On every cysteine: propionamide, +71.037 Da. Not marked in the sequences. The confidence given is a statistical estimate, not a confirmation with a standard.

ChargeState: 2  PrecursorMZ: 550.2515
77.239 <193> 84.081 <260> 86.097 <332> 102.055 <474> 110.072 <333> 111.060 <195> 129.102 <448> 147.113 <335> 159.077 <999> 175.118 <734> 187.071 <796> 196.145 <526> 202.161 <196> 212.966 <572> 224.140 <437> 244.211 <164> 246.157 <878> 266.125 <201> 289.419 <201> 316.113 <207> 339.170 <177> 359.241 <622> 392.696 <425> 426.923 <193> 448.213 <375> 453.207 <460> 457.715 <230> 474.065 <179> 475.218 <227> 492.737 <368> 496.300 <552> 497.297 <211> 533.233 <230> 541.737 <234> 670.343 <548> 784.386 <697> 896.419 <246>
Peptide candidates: {"DAENCHLAR": 0.99}
Modifications: only the fixed ones; Chemical formula: C43H70N16O16S; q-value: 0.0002; Specificity: one end was not made by the enzyme
Explained peaks:
- 86.097: imm L/I
- 102.055: imm E
- 110.072: imm H
- 159.077: a2
- 175.118: y1
- 187.071: b2
- 246.157: y2
- 316.113: b3
- 359.241: y3
- 392.696: y6++
- 448.213: y7-H2O++
- 492.737: y8++
- 496.300: y4
- 541.737: precursor-NH3++
- 670.343: y5
- 784.386: y6

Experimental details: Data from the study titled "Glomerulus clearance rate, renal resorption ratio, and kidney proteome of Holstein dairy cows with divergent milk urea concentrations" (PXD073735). The sample under study is from Bos taurus. Recorded for this sample: strain: German Holstein; material: kidney cortex and medulla; medium: total mixed ration, 15% crude protein. Peptides were generated by digestion with trypsin. Instrument used: Q Exactive HF.